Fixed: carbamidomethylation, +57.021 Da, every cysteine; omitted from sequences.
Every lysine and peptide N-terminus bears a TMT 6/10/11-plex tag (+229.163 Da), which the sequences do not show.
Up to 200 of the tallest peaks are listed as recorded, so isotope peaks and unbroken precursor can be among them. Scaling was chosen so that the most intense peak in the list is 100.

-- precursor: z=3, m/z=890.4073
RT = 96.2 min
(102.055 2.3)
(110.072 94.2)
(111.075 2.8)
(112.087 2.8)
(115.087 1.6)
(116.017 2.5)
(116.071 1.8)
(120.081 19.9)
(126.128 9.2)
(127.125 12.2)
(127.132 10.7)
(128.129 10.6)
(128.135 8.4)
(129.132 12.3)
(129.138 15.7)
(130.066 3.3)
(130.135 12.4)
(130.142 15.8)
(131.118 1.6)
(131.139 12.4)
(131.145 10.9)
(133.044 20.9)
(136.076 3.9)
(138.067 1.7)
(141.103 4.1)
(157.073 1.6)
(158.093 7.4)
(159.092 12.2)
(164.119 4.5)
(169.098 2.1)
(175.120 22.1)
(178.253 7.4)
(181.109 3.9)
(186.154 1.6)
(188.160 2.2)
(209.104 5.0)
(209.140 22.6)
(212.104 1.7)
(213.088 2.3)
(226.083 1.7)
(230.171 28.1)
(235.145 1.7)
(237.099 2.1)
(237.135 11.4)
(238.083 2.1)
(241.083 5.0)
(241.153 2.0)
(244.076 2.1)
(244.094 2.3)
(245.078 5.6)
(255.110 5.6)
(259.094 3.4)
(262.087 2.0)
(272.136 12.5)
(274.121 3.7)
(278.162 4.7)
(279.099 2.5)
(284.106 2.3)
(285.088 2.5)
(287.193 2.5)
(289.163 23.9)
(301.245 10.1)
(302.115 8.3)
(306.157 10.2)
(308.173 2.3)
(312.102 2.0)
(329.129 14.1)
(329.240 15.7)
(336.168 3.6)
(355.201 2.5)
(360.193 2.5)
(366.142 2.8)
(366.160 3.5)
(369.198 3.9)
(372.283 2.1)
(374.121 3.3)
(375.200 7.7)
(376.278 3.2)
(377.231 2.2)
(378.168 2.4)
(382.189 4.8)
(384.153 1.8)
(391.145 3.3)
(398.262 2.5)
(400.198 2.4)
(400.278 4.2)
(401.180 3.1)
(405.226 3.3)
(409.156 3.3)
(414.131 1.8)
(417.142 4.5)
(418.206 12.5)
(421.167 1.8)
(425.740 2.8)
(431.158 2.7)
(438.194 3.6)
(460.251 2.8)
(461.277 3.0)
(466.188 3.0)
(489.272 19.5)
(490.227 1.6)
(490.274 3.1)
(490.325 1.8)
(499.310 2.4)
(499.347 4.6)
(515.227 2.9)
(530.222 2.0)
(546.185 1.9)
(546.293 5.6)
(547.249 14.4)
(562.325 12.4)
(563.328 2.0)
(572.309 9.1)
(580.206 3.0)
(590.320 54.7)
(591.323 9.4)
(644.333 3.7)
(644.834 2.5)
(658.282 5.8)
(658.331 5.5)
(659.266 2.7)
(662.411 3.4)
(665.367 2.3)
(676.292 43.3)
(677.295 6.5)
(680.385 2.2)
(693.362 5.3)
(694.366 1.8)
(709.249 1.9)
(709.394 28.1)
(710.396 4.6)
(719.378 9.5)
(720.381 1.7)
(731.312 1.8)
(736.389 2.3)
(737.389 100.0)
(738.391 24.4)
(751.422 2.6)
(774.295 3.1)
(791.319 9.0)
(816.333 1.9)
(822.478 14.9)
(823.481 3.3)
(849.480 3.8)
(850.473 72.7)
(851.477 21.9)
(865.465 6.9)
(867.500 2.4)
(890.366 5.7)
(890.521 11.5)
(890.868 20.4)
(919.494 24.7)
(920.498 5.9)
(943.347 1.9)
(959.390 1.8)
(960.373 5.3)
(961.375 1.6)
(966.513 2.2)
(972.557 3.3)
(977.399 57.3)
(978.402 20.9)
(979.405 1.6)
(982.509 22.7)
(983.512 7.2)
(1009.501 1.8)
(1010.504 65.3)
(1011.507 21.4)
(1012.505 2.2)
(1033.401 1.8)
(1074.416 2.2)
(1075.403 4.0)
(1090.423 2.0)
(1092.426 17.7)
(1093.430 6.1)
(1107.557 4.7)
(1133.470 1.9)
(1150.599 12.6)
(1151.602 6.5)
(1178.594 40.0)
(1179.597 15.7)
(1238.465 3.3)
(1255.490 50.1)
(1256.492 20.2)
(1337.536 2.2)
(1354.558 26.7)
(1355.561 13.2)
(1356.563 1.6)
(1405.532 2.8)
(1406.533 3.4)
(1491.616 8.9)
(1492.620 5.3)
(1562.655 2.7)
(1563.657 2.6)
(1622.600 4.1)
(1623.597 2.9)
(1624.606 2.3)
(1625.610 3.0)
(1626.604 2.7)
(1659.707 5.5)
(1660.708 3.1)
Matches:
1) VCTFICPAHVYDWDEEENR	secure, 99%
Modifications: only the fixed ones
Calculated mass: 2668.1889 Da
Matched intensity: 84%
Cleavages seen: 18 of 18
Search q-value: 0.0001
Protein's organism: Desulfitobacterium hafniense
Neutral mass: 2668.200 Da
Residues whose order the peaks leave open: none
Peak assignments: 175.120 -> y1+ | 289.163 -> y2+ | 418.206 -> y3+ | 547.249 -> y4+ | 676.292 -> y5+ | 791.319 -> y6+ | 977.399 -> y7+ | 1092.426 -> y8+ | 1255.490 -> y9+ | 1354.558 -> y10+ | 1491.616 -> y11+ | 1562.655 -> y12+ | 1659.707 -> y13+ | 329.240 -> b1+ | 489.272 -> b2+ | 590.320 -> b3+ | 737.389 -> b4+ | 850.473 -> b5+ | 1010.504 -> b6+ | 1107.557 -> b7+ | 1178.594 -> b8+ | 658.331 -> b9++ | 158.093 -> y1-NH3+ | 272.136 -> y2-NH3+ | 400.198 -> y3-H2O+ | 401.180 -> y3-NH3+ | 530.222 -> y4-NH3+ | 658.282 -> y5-H2O+ | 659.266 -> y5-NH3+ | 774.295 -> y6-NH3+ | 959.390 -> y7-H2O+ | 960.373 -> y7-NH3+ | 1074.416 -> y8-H2O+ | 1075.403 -> y8-NH3+ | 1238.465 -> y9-NH3+ | 1337.536 -> y10-NH3+ | 572.309 -> b3-H2O+ | 719.378 -> b4-H2O+ | 301.245 -> a1+ | 461.277 -> a2+ | 562.325 -> a3+ | 709.394 -> a4+ | 822.478 -> a5+ | 982.509 -> a6+ | 1150.599 -> a8+ | 141.103 -> int. PA-CO | 169.098 -> int. PA | 181.109 -> int. AH-CO | 209.104 -> int. AH | 209.140 -> int. HV-CO | 226.083 -> int. EN-H2O | 237.135 -> int. HV | 241.083 -> int. EE-H2O | 244.076 -> int. CT-H2O | 244.094 -> int. EN | 245.078 -> int. DE | 259.094 -> int. EE | 262.087 -> int. CT | 274.121 -> int. IC | 279.099 -> int. YD | 302.115 -> int. DW | 306.157 -> int. PAH | 308.173 -> int. AHV | 329.129 -> int. CPA | 374.121 -> int. DEE | 378.168 -> int. VYD | 391.145 -> int. CTF-H2O | 405.226 -> int. PAHV | 409.156 -> int. CTF | 417.142 -> int. DWD | 431.158 -> int. WDE | 466.188 -> int. CPAH | 515.227 -> int. HVYD | 546.185 -> int. DWDE | 580.206 -> int. YDWD | 102.055 -> imm(E) | 110.072 -> imm(H) | 112.087 -> imm(R-NH3) | 120.081 -> imm(F) | 133.044 -> imm(C(cam)) | 136.076 -> imm(Y) | 159.092 -> imm(W) | 230.171 -> intact tag | 126.128 -> tag reporter | 127.125 -> tag reporter | 127.132 -> tag reporter | 128.129 -> tag reporter | 128.135 -> tag reporter | 129.132 -> tag reporter | 129.138 -> tag reporter | 130.135 -> tag reporter | 130.142 -> tag reporter | 131.139 -> tag reporter | 131.145 -> tag reporter | 111.075 -> imm(H) isotope | 490.274 -> b2+ isotope | 563.328 -> a3+ isotope | 591.323 -> b3+ isotope | 677.295 -> y5+ isotope | 710.396 -> a4+ isotope | 720.381 -> b4-H2O+ isotope | 738.391 -> b4+ isotope | 823.481 -> a5+ isotope | 851.477 -> b5+ isotope | 961.375 -> y7-NH3+ isotope | 978.402 -> y7+ isotope | 979.405 -> y7+ 2nd isotope | 983.512 -> a6+ isotope | 1011.507 -> b6+ isotope | 1012.505 -> b6+ 2nd isotope | 1093.430 -> y8+ isotope | 1151.602 -> a8+ isotope | 1179.597 -> b8+ isotope | 1256.492 -> y9+ isotope | 1355.561 -> y10+ isotope | 1356.563 -> y10+ 2nd isotope | 1492.620 -> y11+ isotope | 1563.657 -> y12+ isotope | 1660.708 -> y13+ isotope

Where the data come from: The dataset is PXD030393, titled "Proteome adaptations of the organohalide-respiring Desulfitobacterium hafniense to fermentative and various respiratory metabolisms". Biological source: Desulfitobacterium hafniense DCB-2. Sample conditions: strain: DCB-2; material: cells; extract: OFF-Gel peptide fraction; fraction: 01. Proteins were cut into peptides with trypsin. The fragmentation method was HCD, and the measurements were made on Orbitrap Fusion Lumos.